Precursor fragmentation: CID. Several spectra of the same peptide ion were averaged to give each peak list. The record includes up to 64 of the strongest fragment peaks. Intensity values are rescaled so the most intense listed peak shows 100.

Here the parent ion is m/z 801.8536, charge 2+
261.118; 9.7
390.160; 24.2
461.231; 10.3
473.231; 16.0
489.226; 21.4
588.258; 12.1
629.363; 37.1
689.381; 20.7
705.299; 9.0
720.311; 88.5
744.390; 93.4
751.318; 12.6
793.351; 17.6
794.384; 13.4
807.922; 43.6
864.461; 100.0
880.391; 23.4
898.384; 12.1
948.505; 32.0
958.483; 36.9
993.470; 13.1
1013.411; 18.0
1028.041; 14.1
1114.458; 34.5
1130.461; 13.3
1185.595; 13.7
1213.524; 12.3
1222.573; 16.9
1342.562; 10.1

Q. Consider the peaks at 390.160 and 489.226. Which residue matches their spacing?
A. It works out to 99.066, which fits valine (V) (residue mass 99.068).

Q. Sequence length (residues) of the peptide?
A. Its length is 12 residues.

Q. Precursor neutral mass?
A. Multiplying (m/z − 1.00728) by 2 gives a neutral mass of 1601.693 Da.

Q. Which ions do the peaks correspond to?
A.
m/z 261.118: b2
m/z 390.160: b3
m/z 461.231: a4
m/z 473.231: y3
m/z 489.226: b4
m/z 588.258: y4
m/z 705.299: b6
m/z 720.311: y11²⁺
m/z 751.318: y5
m/z 898.384: y6
m/z 1013.411: y7
m/z 1114.458: y8
m/z 1213.524: y9
m/z 1342.562: y10

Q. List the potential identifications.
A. YPEVTDFYDYYK - almost certain

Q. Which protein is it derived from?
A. Ferredoxin-dependent glutamate synthase, chloroplastic (GLSF, P23225), residues 411 to 422.

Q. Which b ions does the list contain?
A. b2, b3, b4 and b6.

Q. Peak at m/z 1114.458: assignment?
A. It is y8 at m/z 1114.458: the last 8 residues (TDFYDYYK), charge 1+.